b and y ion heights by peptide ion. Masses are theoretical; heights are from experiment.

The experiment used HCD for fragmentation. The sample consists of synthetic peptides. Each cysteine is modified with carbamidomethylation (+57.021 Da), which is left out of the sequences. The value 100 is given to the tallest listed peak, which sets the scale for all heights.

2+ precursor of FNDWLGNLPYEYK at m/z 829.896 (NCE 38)
BEGIN PEAKS
[147.113, 17] = y(1)
[262.119, 48] = b(2)
[310.176, 44] = y(2)
[377.146, 87] = b(3)
[439.219, 21] = y(3)
[563.225, 5] = b(4)
[602.282, 13] = y(4)
[676.309, 3] = b(5)
[699.335, 100] = y(5)
[699.340, 100] = y(11)(2+)
[733.330, 1] = b(6)
[812.419, 11] = y(6)
[847.373, 1] = b(7)
[926.462, 3] = y(7)
[960.457, 1] = b(8)
[983.483, 23] = y(8)
[1096.567, 9] = y(9)
[1282.647, 2] = y(10)
[1397.674, 1] = y(11)
END PEAKS

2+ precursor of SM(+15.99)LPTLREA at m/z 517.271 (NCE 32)
BEGIN PEAKS
[235.075, 55] = b(2)
[343.695, 7] = y(6)(2+)
[348.159, 10] = b(3)
[375.199, 3] = y(3)
[400.237, 3] = y(7)(2+)
[488.283, 2] = y(4)
[589.330, 5] = y(5)
[686.383, 100] = y(6)
[799.467, 35] = y(7)
[815.444, 1] = b(7)
END PEAKS

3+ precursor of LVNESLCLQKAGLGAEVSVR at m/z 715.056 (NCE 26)
BEGIN PEAKS
[175.119, 3] = y(1)
[213.160, 21] = b(2)
[327.203, 7] = b(3)
[361.219, 3] = y(3)
[415.740, 1] = y(8)(2+)
[456.245, 4] = b(4)
[460.288, 5] = y(4)
[543.277, 3] = b(5)
[543.817, 8] = y(11)(2+)
[589.330, 6] = y(5)
[593.318, 1] = b(10)(2+)
[607.846, 3] = y(12)(2+)
[628.837, 1] = b(11)(2+)
[656.361, 4] = b(6)
[657.348, 5] = b(12)(2+)
[660.367, 6] = y(6)
[664.388, 6] = y(13)(2+)
[713.890, 2] = b(13)(2+)
[717.389, 28] = y(7)
[744.404, 18] = y(14)(2+)
[800.946, 14] = y(15)(2+)
[830.473, 6] = y(8)
[844.462, 30] = y(16)(2+)
[908.983, 15] = y(17)(2+)
[929.476, 1] = b(8)
[935.491, 1] = b(18)(2+)
[958.532, 11] = y(10)
[966.004, 100] = y(18)(2+)
[1015.539, 7] = y(19)(2+)
[1086.627, 3] = y(11)
[1214.685, 1] = y(12)
[1313.688, 3] = b(12)
END PEAKS

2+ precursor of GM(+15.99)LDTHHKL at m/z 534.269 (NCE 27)
BEGIN PEAKS
[205.064, 82] = b(2)
[260.197, 42] = y(2)
[318.148, 11] = b(3)
[375.698, 5] = y(6)(2+)
[397.256, 47] = y(3)
[432.240, 41] = y(7)(2+)
[433.175, 10] = b(4)
[468.721, 86] = b(8)(2+)
[505.758, 19] = y(8)(2+)
[635.362, 40] = y(5)
[671.282, 18] = b(6)
[750.389, 67] = y(6)
[808.341, 22] = b(7)
[863.473, 100] = y(7)
END PEAKS

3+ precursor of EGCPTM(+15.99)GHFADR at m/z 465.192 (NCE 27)
BEGIN PEAKS
[175.119, 5] = y(1)
[181.095, 1] = y(3)(2+)
[187.071, 1] = b(2)
[254.629, 1] = y(4)(2+)
[290.146, 1] = y(2)
[323.159, 1] = y(5)(2+)
[347.102, 4] = b(3)
[351.670, 4] = y(6)(2+)
[361.183, 3] = y(3)
[425.187, 10] = y(7)(2+)
[475.711, 19] = y(8)(2+)
[508.251, 7] = y(4)
[517.197, 1] = b(9)(2+)
[524.237, 100] = y(9)(2+)
[604.253, 4] = y(10)(2+)
[632.763, 2] = y(11)(2+)
[645.310, 2] = y(5)
[702.332, 6] = y(6)
[849.367, 4] = y(7)
[950.415, 2] = y(8)
[1047.468, 1] = y(9)
END PEAKS